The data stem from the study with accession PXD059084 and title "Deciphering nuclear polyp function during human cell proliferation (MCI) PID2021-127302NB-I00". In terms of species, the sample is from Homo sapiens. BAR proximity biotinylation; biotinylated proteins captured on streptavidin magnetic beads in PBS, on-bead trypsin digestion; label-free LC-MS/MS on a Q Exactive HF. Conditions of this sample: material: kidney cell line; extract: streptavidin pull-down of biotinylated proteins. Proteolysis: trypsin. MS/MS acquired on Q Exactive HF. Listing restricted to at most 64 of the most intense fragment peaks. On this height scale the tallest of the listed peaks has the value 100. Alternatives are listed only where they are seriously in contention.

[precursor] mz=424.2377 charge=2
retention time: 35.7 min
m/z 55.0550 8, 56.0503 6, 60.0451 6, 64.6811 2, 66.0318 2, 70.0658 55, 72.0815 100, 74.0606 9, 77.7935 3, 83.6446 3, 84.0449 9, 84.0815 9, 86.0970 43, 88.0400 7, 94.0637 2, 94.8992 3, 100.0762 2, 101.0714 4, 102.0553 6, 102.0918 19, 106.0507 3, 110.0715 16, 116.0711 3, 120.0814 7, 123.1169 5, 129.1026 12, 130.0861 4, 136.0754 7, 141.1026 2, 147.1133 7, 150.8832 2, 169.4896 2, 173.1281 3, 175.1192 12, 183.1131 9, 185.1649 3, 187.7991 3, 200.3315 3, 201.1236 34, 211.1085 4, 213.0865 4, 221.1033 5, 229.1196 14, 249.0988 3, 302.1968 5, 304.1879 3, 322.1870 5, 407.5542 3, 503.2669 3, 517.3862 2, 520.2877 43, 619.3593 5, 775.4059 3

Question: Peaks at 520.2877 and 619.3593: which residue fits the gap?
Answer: The gap equals 99.0716 and corresponds to valine (V), which has a residue mass of 99.0684.

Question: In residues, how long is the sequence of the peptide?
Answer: Its length is 7 residues.

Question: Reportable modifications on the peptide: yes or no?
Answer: No, none.

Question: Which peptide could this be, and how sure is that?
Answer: EVVPTFR
Match confidence: 0.85

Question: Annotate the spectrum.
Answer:
m/z 70.0658: immonium P
m/z 72.0815: immonium V
m/z 74.0606: immonium T
m/z 84.0449: immonium E-H2O
m/z 102.0553: a1
m/z 120.0814: immonium F
m/z 175.1192: y1
m/z 201.1236: a2
m/z 211.1085: b2-H2O
m/z 229.1196: b2
m/z 322.1870: y2
m/z 503.2669: y4-NH3
m/z 520.2877: y4
m/z 619.3593: y5

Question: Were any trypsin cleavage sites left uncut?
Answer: None present.

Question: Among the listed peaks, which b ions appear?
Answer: b2.